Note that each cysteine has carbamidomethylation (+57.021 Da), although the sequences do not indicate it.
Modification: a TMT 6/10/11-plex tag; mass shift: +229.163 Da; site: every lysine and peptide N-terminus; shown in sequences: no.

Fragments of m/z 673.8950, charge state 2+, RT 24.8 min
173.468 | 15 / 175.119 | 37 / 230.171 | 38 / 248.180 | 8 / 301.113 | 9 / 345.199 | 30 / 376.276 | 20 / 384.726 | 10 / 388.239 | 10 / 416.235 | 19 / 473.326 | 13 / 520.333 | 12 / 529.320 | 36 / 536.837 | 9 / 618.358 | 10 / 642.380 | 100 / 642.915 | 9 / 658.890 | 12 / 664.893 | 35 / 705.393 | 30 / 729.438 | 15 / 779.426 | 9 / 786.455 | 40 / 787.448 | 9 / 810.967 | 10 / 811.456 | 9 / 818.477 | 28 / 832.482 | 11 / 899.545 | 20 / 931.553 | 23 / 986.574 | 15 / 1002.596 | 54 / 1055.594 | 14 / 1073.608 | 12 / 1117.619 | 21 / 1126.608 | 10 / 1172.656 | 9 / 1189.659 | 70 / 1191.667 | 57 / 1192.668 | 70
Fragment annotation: y1+ (175.119); intact tag (230.171); b1+ (345.199); a2+ (388.239); b2+ (416.235); b3+ (529.320); y6+ (618.358); parent-H2O++ (664.893); y7+ (705.393); b5+ (729.438); b6+ (786.455); y8+ (818.477); b7+ (899.545); y9+ (931.553); b8+ (986.574); y10+ (1002.596); b9-H2O+ (1055.594); b9+ (1073.608)
Proposed sequence: DALISGLSSVR, 0.99
PTMs: only the fixed ones; Calculated monoisotopic mass: 1345.7768 Da; Precursor error: -1.0 ppm; Bonds covered: 10 of 10; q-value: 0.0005; Source protein: Uncharacterized protein (CHLRE_06g291850v5, A0A2K3DQB9); Species: Chlamydomonas reinhardtii; Neutral mass: 1345.775 Da

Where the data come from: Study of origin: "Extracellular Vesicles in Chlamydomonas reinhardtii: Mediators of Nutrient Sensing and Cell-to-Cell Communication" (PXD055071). Sampled organism(s): Chlamydomonas reinhardtii. Experimental condition: material: extracellular vesicles from culture medium. The digest was prepared with trypsin. Spectra from Orbitrap Fusion, fragmentation method HCD.